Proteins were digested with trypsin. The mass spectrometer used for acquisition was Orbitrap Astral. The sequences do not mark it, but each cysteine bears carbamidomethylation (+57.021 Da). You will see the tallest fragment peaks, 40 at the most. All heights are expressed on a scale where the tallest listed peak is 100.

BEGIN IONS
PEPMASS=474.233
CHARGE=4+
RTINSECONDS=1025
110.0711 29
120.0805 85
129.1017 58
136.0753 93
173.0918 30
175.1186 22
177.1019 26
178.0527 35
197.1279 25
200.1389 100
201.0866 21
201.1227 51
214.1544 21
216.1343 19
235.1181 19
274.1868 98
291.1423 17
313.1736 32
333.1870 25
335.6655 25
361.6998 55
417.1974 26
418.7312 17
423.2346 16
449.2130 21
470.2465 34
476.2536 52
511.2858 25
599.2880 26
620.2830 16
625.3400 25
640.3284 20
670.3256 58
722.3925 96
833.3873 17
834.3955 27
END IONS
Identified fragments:
imm. H	110.0711
imm. F	120.0805
imm. Y	136.0753
y(1)+	175.1186
a(2)+	214.1544
y(5)-H2O++	291.1423
y(3)+	333.1870
y(6)++	335.6655
y(7)++	417.1974
b(9)-NH3++	449.2130
y(4)+	470.2465
b(5)-NH3+	511.2858
y(5)+	599.2880
b(6)-NH3+	640.3284
y(6)+	670.3256
y(7)+	833.3873
First choice: QLSKAEAEGFYAEHSAR
Match probability: 0.90
Competing matches: none close
Mods: none
Matched intensity: 40%
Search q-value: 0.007
Observed mass: 1892.903 Da